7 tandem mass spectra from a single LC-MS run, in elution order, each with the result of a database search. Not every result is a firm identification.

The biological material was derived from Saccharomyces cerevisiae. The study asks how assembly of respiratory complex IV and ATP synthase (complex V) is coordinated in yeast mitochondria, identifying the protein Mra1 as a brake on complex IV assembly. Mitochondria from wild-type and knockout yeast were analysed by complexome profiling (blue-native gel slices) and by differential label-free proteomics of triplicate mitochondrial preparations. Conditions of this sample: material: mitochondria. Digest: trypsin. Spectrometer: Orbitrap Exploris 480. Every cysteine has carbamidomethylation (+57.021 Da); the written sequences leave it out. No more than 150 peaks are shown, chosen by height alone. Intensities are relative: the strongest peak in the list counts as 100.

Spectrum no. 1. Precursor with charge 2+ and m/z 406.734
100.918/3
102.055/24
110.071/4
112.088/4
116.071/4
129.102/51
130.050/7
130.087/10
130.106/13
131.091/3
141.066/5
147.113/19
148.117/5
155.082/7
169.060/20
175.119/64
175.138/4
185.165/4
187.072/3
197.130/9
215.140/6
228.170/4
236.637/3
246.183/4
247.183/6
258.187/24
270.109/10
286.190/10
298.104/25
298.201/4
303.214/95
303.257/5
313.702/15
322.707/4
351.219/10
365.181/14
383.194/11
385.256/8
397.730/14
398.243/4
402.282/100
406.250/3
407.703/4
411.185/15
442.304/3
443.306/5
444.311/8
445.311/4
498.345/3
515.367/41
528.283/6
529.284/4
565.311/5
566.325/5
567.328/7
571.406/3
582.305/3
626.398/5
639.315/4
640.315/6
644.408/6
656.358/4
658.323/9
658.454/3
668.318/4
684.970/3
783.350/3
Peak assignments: none made
Peptide: no reliable match
Observed mass: 811.453 Da

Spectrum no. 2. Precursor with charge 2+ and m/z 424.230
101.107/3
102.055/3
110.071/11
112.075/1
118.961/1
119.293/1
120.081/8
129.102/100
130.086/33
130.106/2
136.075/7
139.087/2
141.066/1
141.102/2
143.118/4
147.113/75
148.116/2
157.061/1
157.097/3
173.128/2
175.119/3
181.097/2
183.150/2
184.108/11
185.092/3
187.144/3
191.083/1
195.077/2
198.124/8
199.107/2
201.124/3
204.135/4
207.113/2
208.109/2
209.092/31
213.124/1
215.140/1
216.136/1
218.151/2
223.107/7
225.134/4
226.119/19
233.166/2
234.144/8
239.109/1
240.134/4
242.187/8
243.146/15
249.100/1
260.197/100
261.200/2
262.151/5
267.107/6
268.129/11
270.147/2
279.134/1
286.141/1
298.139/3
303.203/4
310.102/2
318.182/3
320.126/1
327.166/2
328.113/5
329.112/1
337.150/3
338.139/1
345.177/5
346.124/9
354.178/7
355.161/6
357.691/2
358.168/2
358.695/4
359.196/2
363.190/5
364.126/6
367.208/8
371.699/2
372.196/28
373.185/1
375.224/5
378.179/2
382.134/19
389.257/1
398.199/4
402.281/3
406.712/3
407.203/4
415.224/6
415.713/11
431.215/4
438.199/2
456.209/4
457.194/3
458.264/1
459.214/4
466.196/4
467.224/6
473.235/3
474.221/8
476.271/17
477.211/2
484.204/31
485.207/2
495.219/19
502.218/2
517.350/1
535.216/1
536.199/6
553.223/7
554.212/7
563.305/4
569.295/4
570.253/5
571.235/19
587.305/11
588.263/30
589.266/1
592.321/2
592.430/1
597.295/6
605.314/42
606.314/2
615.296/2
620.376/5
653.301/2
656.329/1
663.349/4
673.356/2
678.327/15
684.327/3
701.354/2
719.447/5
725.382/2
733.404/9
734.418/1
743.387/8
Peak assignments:
y1: 147.11
y2: 260.20
y3: 375.22
y4: 476.27
y5: 605.31
y6: 733.40
y6++: 367.21
b2: 243.15
b4: 473.24
b5: 588.26
y1-H2O: 129.10
y1-NH3: 130.09
y2-H2O: 242.19
y4-H2O: 458.26
y5-H2O: 587.31
y6-NH3++: 358.70
b2-H2O: 225.13
b2-NH3: 226.12
b3-H2O: 354.18
b3-NH3: 355.16
b4-NH3: 456.21
b5-H2O: 570.25
b5-NH3: 571.24
b6-NH3: 684.33
parent-H2O++: 415.22
parent-NH3++: 415.71
ETD-H2O internal: 328.11
ETD internal: 346.12
KETD internal: 474.22
K immonium: 101.11
E immonium: 102.06
y1-H2O M+1: 130.11
y1 M+1: 148.12
y2 M+1: 261.20
y6-NH3++ M+1: 359.20
b5 M+1: 589.27
y5 M+1: 606.31
Peptide: NKETDIK (confident, 99%)
Observed mass: 846.445 Da

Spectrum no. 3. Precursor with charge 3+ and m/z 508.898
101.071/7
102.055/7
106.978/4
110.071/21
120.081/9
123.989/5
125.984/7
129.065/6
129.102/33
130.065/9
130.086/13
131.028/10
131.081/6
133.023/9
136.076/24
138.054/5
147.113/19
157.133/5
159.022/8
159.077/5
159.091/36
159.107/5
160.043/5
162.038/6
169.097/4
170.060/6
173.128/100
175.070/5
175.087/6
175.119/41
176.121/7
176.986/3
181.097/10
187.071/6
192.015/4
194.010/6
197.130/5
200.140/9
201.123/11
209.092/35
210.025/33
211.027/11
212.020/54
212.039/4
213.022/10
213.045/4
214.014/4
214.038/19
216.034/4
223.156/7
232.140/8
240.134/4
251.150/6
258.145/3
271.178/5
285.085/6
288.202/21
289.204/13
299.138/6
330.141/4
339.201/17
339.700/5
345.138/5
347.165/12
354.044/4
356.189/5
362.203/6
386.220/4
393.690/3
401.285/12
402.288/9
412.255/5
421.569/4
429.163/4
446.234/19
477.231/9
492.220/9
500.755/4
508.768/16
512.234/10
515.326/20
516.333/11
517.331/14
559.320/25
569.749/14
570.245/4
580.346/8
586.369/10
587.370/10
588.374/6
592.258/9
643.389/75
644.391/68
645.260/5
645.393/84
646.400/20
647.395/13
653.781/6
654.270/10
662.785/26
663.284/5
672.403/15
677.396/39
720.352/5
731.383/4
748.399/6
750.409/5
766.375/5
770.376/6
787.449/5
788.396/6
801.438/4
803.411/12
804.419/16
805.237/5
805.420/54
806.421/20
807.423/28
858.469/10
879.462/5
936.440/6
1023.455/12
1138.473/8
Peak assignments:
y1: 147.11
y3: 362.20
y4: 477.23
y5: 592.26
y6: 720.35
y8: 936.44
y9: 1023.46
y9++: 512.23
y10: 1138.47
y10++: 569.75
y11++: 662.79
b2: 201.12
y1-H2O: 129.10
y1-NH3: 130.09
y2-NH3: 258.15
y11-H2O++: 653.78
y11-NH3++: 654.27
a2: 173.13
Q immonium: 101.07
E immonium: 102.06
W immonium: 159.09
y10++ M+1: 570.25
y11++ M+1: 663.28
Peptide: SLWDSSEKDN[Deamidated]SQK (probable, 90%) or SLWDSSEKDNSQ[Deamidated]K (unlikely, 5%)
Observed mass: 1523.672 Da

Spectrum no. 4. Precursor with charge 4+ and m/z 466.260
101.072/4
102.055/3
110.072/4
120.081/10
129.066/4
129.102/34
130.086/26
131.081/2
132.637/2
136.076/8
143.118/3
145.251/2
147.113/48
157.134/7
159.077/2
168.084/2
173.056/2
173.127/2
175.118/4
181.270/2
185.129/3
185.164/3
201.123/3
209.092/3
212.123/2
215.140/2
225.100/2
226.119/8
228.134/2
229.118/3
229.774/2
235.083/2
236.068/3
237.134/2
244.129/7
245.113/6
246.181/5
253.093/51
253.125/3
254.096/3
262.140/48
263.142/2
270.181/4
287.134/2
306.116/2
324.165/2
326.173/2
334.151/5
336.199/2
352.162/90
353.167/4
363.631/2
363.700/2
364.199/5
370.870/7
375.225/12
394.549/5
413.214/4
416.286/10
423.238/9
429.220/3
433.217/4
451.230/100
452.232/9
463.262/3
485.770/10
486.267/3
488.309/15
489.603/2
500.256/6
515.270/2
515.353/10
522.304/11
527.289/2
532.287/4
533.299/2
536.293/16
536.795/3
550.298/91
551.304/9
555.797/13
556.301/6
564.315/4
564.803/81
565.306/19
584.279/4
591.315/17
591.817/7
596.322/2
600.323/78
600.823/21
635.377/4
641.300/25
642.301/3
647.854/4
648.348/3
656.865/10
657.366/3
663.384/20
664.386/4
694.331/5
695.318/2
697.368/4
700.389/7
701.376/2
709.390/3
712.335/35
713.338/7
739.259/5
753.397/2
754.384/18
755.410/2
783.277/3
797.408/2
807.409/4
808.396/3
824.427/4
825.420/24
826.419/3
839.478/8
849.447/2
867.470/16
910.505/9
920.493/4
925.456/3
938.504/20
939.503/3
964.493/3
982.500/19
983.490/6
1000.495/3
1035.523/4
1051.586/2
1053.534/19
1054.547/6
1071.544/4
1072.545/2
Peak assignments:
y1: 147.11
y2: 262.14
y3: 375.23
y4: 488.31
y6: 700.39
y8++: 485.77
y9++: 536.29
y10++: 564.80
y11++: 600.32
y12++: 656.87
b2: 253.09
b3: 352.16
b4: 451.23
b4++: 226.12
b5: 550.30
b6: 663.38
y1-H2O: 129.10
y1-NH3: 130.09
y2-H2O: 244.13
y2-NH3: 245.11
y9-H2O++: 527.29
y10-H2O++: 555.80
y11-H2O++: 591.32
y12-H2O++: 647.85
b2-H2O: 235.08
b3-H2O: 334.15
b4-H2O: 433.22
b5-H2O: 532.29
b16-H2O++: 849.45
a2: 225.10
a3: 324.17
a4: 423.24
a5: 522.30
AG-CO internal: 101.07
AG internal: 129.07
GT-CO internal: 131.08
LA-CO internal: 157.13
GT internal: 159.08
LA internal: 185.13
DI-CO internal: 201.12
DI internal: 229.12
HV internal: 237.13
PDI internal: 326.17
GTNR internal: 429.22
H immonium: 110.07
b2 M+1: 254.10
y2 M+1: 263.14
b3 M+1: 353.17
b4 M+1: 452.23
y8++ M+1: 486.27
y9++ M+1: 536.80
b5 M+1: 551.30
y10-H2O++ M+1: 556.30
y10++ M+1: 565.31
y11-H2O++ M+1: 591.82
y11++ M+1: 600.82
y12++ M+1: 657.37
b6 M+1: 664.39
Peptide: DHVVVLAGTNRPDILDK (confident, 99%)
Observed mass: 1861.011 Da

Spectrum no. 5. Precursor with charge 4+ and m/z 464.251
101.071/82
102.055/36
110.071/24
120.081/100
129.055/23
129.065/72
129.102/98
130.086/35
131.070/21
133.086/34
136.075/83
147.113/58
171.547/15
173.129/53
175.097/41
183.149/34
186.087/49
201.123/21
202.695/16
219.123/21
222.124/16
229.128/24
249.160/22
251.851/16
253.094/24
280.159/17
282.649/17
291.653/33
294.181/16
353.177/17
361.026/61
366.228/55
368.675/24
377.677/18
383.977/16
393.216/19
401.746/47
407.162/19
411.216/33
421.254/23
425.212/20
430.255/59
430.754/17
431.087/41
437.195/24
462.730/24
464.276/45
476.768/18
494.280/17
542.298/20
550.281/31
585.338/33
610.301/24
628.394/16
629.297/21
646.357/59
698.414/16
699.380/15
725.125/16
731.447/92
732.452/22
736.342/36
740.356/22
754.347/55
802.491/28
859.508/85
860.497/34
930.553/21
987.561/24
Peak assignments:
y1: 147.11
y2: 294.18
y7: 731.45
y7++: 366.23
y8: 802.49
y8++: 401.75
y9: 859.51
y9++: 430.26
y10: 930.55
y11: 987.56
y11++: 494.28
b6: 610.30
b8: 754.35
b8++: 377.68
y1-H2O: 129.10
y1-NH3: 130.09
y9-H2O++: 421.25
y13-H2O++: 585.34
b8-H2O: 736.34
b8-H2O++: 368.68
b9-H2O++: 425.21
GAG internal: 186.09
H immonium: 110.07
F immonium: 120.08
y9++ M+1: 430.75
y7 M+1: 732.45
Peptide: GKHDTAGSIGAGALT[Dehydrated]GALFK (unlikely, 35%)
Observed mass: 1852.975 Da

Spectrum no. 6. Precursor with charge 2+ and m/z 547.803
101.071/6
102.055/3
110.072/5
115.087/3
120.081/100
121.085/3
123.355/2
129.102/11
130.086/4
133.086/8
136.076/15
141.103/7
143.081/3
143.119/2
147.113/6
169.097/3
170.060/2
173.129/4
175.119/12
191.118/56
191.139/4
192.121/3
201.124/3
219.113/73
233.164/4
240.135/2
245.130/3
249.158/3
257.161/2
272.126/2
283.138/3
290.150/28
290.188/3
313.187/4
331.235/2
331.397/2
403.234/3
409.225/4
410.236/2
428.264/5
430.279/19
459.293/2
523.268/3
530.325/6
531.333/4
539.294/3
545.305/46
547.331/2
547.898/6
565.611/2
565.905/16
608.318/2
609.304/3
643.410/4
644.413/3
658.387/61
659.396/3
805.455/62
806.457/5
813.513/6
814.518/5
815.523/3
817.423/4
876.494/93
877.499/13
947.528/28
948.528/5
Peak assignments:
y1: 175.12
y3: 430.28
y4: 545.31
y5: 658.39
y6: 805.46
y6++: 403.23
y7: 876.49
y8: 947.53
b2: 219.11
b3: 290.15
y2-NH3: 257.16
a2: 191.12
parent-NH3++: 539.29
AA-CO internal: 115.09
AA internal: 143.08
DK[Formyl] internal: 272.13
F immonium: 120.08
F immonium M+1: 121.09
a2 M+1: 192.12
y5 M+1: 659.40
y6 M+1: 806.46
y7 M+1: 877.50
y8 M+1: 948.53
Peptide: FAAFIDK[Formyl]VR (probable, 90%)
Observed mass: 1093.591 Da

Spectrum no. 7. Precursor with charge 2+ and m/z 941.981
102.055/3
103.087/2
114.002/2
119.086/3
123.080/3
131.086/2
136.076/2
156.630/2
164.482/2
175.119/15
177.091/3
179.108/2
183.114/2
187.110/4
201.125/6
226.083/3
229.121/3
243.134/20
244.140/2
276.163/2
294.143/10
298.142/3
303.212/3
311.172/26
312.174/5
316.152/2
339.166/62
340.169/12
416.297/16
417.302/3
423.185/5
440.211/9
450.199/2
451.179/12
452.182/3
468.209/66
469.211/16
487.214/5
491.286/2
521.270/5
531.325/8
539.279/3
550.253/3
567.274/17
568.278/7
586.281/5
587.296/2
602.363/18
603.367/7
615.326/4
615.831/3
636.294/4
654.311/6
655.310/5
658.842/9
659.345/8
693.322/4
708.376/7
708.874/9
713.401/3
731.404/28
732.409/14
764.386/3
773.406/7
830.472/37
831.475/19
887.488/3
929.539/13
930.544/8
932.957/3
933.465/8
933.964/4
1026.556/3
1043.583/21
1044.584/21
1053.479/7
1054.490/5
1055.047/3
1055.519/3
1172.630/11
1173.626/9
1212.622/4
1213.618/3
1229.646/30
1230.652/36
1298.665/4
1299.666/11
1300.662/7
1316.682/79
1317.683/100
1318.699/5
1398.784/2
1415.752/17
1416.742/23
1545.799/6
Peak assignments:
y1: 175.12
y2: 303.21
y3: 416.30
y4: 531.33
y5: 602.36
y6: 731.40
y7: 830.47
y8: 929.54
y9: 1043.58
y10: 1172.63
y11: 1229.65
y11++: 615.33
y12: 1316.68
y12++: 658.84
y13: 1415.75
y13++: 708.38
b2: 226.08
b3: 339.17
b4: 468.21
b5: 567.27
b6: 654.31
b10: 1053.48
y6-H2O: 713.40
y9-NH3: 1026.56
y11-NH3: 1212.62
y12-H2O: 1298.67
y12-NH3: 1299.67
y14-NH3++: 764.39
b4-H2O: 450.20
b4-NH3: 451.18
b5-NH3: 550.25
b6-H2O: 636.29
b7-H2O: 693.32
a3: 311.17
a4: 440.21
a5: 539.28
parent-NH3++: 933.47
VS internal: 187.11
LE internal: 243.13
EVS-H2O internal: 298.14
EVS internal: 316.15
E immonium: 102.06
LE internal M+1: 244.14
a3 M+1: 312.17
b3 M+1: 340.17
y3 M+1: 417.30
b4-NH3 M+1: 452.18
b4 M+1: 469.21
b5 M+1: 568.28
y5 M+1: 603.37
y11++ M+1: 615.83
b6 M+1: 655.31
y12++ M+1: 659.35
y13++ M+1: 708.87
y6 M+1: 732.41
y7 M+1: 831.48
y8 M+1: 930.54
parent-NH3++ M+1: 933.96
y9 M+1: 1044.58
b10 M+1: 1054.49
y10 M+1: 1173.63
y11-NH3 M+1: 1213.62
y11 M+1: 1230.65
y12-NH3 M+1: 1300.66
y12 M+1: 1317.68
Peptide: [Glu->pyro-Glu]-ENLEVSGENVVEADLKR (likely, 75%)
Observed mass: 1881.947 Da